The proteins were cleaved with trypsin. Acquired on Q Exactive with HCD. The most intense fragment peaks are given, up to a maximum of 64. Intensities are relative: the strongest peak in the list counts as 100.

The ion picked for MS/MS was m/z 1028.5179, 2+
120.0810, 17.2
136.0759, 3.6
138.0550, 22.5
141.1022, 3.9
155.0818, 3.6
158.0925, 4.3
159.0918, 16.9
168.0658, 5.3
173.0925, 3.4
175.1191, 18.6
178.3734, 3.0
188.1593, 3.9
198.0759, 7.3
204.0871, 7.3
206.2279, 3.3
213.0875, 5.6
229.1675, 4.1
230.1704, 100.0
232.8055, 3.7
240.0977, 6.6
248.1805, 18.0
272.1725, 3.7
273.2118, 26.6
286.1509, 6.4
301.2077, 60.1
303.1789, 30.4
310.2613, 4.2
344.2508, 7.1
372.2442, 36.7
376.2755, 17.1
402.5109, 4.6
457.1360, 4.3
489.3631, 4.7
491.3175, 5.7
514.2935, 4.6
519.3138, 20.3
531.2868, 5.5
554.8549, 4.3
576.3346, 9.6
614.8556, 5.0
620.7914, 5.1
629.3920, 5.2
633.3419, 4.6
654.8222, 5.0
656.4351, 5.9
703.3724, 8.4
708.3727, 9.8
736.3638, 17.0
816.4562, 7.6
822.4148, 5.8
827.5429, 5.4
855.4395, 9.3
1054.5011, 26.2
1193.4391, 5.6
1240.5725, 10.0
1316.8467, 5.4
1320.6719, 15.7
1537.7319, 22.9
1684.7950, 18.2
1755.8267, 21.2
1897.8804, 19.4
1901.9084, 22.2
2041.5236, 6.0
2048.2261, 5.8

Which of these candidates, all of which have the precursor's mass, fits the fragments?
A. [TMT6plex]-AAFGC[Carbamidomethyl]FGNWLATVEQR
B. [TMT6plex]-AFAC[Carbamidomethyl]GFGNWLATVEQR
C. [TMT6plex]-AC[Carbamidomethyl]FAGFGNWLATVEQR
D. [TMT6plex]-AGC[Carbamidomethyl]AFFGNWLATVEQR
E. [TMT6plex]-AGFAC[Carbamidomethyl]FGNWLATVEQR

Answer: A
The number of matched b and y ions is 16 for A, 13 for B, 11 for C, 11 for D and 12 for E.

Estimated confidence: 99%
Annotation:
cleaved tag: 230.17
b1: 301.21
b2: 372.24
y2: 303.18
a1: 273.21
b8: 1054.50
y13: 1537.73
y15: 1755.83
b3: 519.31
y1: 175.12
y14: 1684.80
F immonium: 120.08
b5: 736.36
W immonium: 159.09
y11: 1320.67
b9: 1240.57
a5: 708.37
b4: 576.33
y6: 703.37
y7: 816.46
a2: 344.25
y2-NH3: 286.15
a3: 491.32
y4: 531.29
y1-NH3: 158.09
AT-H2O internal: 155.08
AT internal: 173.09